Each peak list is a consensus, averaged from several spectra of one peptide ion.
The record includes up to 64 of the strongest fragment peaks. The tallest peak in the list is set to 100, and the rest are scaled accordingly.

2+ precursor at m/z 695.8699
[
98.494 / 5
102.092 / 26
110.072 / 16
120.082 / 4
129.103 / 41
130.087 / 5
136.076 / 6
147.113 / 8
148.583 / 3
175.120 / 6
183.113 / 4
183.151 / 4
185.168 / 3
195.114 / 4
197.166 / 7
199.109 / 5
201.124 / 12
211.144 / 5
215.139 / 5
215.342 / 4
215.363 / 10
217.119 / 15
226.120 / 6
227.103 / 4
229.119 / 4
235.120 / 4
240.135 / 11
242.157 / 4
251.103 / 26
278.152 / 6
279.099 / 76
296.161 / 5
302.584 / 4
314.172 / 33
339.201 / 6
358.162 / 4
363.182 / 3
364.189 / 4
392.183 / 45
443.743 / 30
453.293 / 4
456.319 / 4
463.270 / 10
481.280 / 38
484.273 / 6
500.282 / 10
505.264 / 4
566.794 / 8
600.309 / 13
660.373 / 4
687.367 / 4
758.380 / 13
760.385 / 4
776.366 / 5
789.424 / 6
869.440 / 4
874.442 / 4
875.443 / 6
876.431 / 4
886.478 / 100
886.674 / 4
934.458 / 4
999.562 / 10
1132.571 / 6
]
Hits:
#1 DYLLPENSGVRK	99%
Monoisotopic mass: 1389.7252 Da | Explained intensity: 53% | From protein: Chromosome partition protein MukB (mukB, P22523) | Position in protein: 219-230 | Protein's organism: Escherichia coli | Order not fixed by the main ion series: D1-Y2, N7-R11
Ion assignments: 129.103 -> y1-H2O | 130.087 -> y1-NH3 | 136.076 -> imm. Y | 147.113 -> y1 | 183.151 -> internal-LP-CO | 199.109 -> internal-PE-CO | 211.144 -> internal-LP | 227.103 -> internal-PE | 251.103 -> a2 | 279.099 -> b2 | 364.189 -> a3 | 392.183 -> b3 | 443.743 -> y8++ | 500.282 -> y9++ | 505.264 -> b4 | 660.373 -> y6 | 789.424 -> y7 | 886.478 -> y8 | 999.562 -> y9

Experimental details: Sampled organism(s): Escherichia coli. Fragmentation type: HCD.